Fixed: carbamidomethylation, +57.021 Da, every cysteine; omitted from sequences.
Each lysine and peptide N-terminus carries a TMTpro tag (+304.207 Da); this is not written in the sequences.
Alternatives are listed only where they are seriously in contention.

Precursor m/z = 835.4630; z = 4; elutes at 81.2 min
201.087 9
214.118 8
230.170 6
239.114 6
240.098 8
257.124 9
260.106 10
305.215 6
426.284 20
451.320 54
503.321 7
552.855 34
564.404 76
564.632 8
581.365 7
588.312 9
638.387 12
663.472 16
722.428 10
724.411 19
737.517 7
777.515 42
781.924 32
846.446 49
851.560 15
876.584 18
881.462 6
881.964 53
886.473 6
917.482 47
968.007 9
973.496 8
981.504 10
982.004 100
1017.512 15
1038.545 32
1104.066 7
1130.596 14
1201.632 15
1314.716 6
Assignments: 451.320 y1 | 564.404 y2 | 663.472 y3 | 777.515 y4 | 876.584 y5 | 737.517 b1 | 851.560 b2 | 426.284 b2++ | 503.321 b4++ | 552.855 b5++ | 581.365 b6++ | 638.387 b7++ | 724.411 b9++ | 781.924 b10++ | 846.446 b11++ | 881.964 b12++ | 917.482 b13++ | 982.004 b14++ | 1038.545 b15++ | 1104.066 b16++ | 973.496 b14-NH3++ | 201.087 int EA | 214.118 int VN | 257.124 int QQ | 260.106 int MQ | 305.215 intact tag
Candidates, best first:
1) KNPGVGNGDDEAAELMQQVNVLK	99%
Chemical formula: C125[13C]21H243N33[15N]6O46S; Precursor mass error: +3.2 ppm; Explained intensity: 84%; Cleavages seen: 19 of 22; From protein: Microtubule-associated protein RP/EB family member 1 (MAPRE1, Q15691); Protein positions: 182-204; Measured neutral mass: 3337.823 Da; Stretches of unproven order: P3-G4, G8-D9

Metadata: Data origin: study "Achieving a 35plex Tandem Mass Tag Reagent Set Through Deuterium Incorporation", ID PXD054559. Species of origin: Homo sapiens. Recorded for this sample: material: cells. Proteolytic enzyme: trypsin. Precursors were fragmented using HCD.